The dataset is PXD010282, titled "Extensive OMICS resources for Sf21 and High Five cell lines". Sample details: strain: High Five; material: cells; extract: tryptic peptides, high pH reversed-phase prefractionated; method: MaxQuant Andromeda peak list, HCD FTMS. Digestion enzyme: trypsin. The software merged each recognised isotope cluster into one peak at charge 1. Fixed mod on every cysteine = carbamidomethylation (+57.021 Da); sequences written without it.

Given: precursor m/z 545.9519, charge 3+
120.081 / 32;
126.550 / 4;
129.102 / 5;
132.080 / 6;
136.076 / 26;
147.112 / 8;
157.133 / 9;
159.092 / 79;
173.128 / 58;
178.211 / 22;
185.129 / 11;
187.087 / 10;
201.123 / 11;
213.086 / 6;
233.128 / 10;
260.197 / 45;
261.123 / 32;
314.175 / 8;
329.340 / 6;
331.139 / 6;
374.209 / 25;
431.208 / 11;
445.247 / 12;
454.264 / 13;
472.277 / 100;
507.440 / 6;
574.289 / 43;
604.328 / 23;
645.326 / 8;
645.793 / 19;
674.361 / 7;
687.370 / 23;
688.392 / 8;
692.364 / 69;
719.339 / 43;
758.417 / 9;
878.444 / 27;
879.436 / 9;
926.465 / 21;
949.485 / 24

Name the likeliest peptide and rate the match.
IAEPYIAWGYPN[Deamidated]LK
Confidence: 0.98

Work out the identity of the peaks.
* 472.277 = y(4)
* 159.092 = imm(W)
* 692.364 = y(6)
* 260.197 = y(2)
* 574.289 = b(5)
* 261.123 = int PY
* 878.444 = y(7)
* 136.076 = imm(Y)
* 374.209 = int PYI
* 949.485 = y(8)
* 687.370 = b(6)
* 926.465 = b(8)-H2O
* 454.264 = y(4)-H2O
* 445.247 = int PYIA
* 185.129 = b(2)
* 431.208 = y(7)-NH3^2
* 233.128 = int PY-CO
* 758.417 = b(7)
* 157.133 = a(2)
* 147.112 = y(1)
* 314.175 = b(3)
* 213.086 = int PN[Deamidated]
* 129.102 = y(1)-H2O